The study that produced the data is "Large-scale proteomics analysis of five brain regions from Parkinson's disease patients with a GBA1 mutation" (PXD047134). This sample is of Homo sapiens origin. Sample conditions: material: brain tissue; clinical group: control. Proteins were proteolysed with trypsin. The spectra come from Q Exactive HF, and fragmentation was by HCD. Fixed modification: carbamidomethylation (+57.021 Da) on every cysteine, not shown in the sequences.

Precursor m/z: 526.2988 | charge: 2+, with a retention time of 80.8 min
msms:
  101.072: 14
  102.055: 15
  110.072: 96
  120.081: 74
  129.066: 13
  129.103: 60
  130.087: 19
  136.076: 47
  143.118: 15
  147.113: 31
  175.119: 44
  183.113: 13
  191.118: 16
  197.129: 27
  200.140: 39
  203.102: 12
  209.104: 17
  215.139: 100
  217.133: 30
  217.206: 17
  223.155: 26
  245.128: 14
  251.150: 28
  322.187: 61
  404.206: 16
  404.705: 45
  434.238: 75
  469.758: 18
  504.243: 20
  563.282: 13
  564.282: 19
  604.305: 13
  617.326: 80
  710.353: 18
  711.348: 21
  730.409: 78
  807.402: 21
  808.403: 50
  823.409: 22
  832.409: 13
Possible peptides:
1) LAHLLEAER (99%)
Formula: C46H78N14O14
Matched intensity: 36%
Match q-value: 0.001
Precursor neutral mass: 1050.583 Da
Cleavage: one end was not made by the enzyme
Residues whose order the peaks leave open: E6-E8
Identified fragments: y1+ = 175.12, y4+ = 504.24, y5+ = 617.33, y6+ = 730.41, y7++ = 434.24, y8++ = 469.76, b3+ = 322.19, E immonium = 102.06, H immonium = 110.07